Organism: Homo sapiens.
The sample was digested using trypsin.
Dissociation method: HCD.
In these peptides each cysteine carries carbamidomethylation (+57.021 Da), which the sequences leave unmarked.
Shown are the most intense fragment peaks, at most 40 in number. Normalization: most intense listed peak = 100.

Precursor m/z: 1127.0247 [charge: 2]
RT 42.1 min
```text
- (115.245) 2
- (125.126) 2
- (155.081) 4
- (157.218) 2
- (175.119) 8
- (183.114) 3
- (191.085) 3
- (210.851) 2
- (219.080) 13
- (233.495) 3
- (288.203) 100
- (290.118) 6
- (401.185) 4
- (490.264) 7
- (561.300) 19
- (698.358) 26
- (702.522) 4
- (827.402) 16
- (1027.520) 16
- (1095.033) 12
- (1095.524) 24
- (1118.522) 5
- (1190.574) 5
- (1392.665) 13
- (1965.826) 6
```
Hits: {"M[Oxidation]AASLNAGETTYSLEHASDLR": "confident, 99%"}
Modified residues: oxidation on M1
Monoisotopic mass: 2252.0379 Da
Precursor error: -1.4 ppm
Matched intensity: 83%
Bonds covered: 11 of 20
From protein: Rabenosyn-5 (RBSN, Q9H1K0)
Assignments: b2-CH4SO at 155.08 | y1 at 175.12 | a2 at 191.09 | b2 at 219.08 | y2 at 288.20 | b3 at 290.12 | y4 at 490.26 | y5 at 561.30 | y6 at 698.36 | y7 at 827.40 | y9 at 1027.52 | parent-CH4SO++ at 1095.03 | parent-NH3++ at 1118.52 | y10 at 1190.57 | y12 at 1392.67